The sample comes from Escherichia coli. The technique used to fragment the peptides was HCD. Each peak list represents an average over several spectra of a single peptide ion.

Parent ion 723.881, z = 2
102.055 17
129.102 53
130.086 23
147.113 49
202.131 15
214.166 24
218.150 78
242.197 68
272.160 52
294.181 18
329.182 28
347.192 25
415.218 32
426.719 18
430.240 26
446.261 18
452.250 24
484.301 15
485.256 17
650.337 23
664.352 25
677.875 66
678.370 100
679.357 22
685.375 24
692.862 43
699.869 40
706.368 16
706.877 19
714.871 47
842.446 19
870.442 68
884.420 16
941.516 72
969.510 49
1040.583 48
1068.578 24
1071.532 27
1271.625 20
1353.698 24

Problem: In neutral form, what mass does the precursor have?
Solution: Neutral mass: 1445.747 Da; formula: (m/z − 1.00728) × 2.

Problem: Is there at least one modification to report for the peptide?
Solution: Yep: dioxidation on I2.

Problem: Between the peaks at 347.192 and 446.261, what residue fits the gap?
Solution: Peak-to-peak difference 99.069; matches valine (V), residue mass 99.068.

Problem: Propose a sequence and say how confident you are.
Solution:
1) RI(diox)QNAGTEVVEAK, very high

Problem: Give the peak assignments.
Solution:
ion	m/z
y1	147.113
y2	218.150
y3	347.192
y4	446.261
b3	430.240
y1-H2O	129.102
y1-NH3	130.086
y3-H2O	329.182
b8-H2O	884.420
precursor-H2O 2+	714.871
E immonium	102.055

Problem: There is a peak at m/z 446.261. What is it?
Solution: Assignment for m/z 446.261: y4, i.e. the last 4 residues (VEAK), charge 1+.

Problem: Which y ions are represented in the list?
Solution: y1, y2, y3 and y4.

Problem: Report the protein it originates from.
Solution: Malate dehydrogenase (mdh, P61889), residues 205 to 217.